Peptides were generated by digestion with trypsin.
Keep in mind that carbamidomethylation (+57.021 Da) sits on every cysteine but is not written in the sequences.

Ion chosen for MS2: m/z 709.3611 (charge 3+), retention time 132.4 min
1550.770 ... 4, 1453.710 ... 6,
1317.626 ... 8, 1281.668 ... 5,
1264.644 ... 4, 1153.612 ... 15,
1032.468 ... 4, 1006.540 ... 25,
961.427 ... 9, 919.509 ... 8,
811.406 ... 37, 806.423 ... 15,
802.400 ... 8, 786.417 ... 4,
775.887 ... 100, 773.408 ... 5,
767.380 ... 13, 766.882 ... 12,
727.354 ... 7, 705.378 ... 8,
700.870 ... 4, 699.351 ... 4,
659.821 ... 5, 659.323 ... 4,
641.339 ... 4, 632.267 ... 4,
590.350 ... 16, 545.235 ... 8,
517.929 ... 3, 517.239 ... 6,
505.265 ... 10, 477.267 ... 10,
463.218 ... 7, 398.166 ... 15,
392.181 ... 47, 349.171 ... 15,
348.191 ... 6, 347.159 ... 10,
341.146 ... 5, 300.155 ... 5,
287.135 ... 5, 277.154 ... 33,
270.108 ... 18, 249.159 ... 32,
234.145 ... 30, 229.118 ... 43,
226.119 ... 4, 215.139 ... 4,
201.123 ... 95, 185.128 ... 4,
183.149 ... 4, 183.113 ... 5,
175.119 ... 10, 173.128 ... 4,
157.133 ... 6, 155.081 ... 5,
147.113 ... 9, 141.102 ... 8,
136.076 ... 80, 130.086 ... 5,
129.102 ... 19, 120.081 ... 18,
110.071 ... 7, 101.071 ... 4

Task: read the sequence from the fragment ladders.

The precursor ion (m/z 709.3611, charge 3+) has a neutral mass of 2125.061 Da.

We read the y series from the C-terminus, starting from water plus a proton (19.018):
y1 147.113: +128.095 = K
y2 234.145: +87.032 = S
y3 349.171: +115.026 = D
y4 477.267: +128.096 = K
y5 590.350: +113.083 = L/I
y6 705.378: +115.028 = D
y7 806.423: +101.045 = T
y8 919.509: +113.086 = L/I
y9 1006.540: +87.031 = S
y10 1153.612: +147.072 = F
y11 1281.668: +128.056 = Q
y13 1453.710: +172.042 = a gap that fits D + G (order open)
y14 1550.770: +97.060 = P
Beyond the last y ion, up to the whole peptide (MH+): 575.30 = unidentified residues

Start at 1.007 (a proton) and follow the b series from the N-terminus:
b2 229.118: +228.111 = a gap that fits D + L/I, or E + V, or M + P (order open)
b3 392.181: +163.063 = Y
b4 505.265: +113.084 = L/I

The complement of y 1550.770 lies 71.04 from b 505.265: A

That gives {228.111}YLAP{172.042}QFSLTDLKDSK; these steps do not settle the rest. Mass does not tell L from I, so L stands for either.

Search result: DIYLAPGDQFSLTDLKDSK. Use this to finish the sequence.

228.111 = DI (calculated 228.111)
172.042 = GD (calculated 172.048)
Whole peptide: calculated 2125.058 Da, measured 2125.061.

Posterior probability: 99%
Annotation: 147.113 [y1 +K], 234.145 [y2 +S], 349.171 [y3 +D], 477.267 [y4 +K], 590.350 [y5 +L], 705.378 [y6 +D], 806.423 [y7 +T], 919.509 [y8 +L], 1006.540 [y9 +S], 1153.612 [y10 +F], 1281.668 [y11 +Q], 641.339 [y11++], 1453.710 [y13 +GD], 727.354 [y13++], 1550.770 [y14 +P], 775.887 [y14++], 811.406 [y15++ +A], 229.118 [b2 +DI], 392.181 [b3 +Y], 505.265 [b4 +L], 129.102 [y1-H2O], 130.086 [y1-NH3], 1264.644 [y11-NH3], 766.882 [y14-H2O++], 767.380 [y14-NH3++], 802.400 [y15-H2O++], 201.123 [a2], 155.081 [internal PG], 157.133 [internal LA-CO], 185.128 [internal LA], 215.139 [internal LT], 226.119 [internal APG], 249.159 [internal IY-CO], 270.108 [internal PGD], 277.154 [internal IY], 341.146 [internal APGD], 348.191 [internal YLA], 398.166 [internal PGDQ], 545.235 [internal PGDQF], 632.267 [internal PGDQFS], 101.071 [immonium Q], 120.081 [immonium F], 136.076 [immonium Y]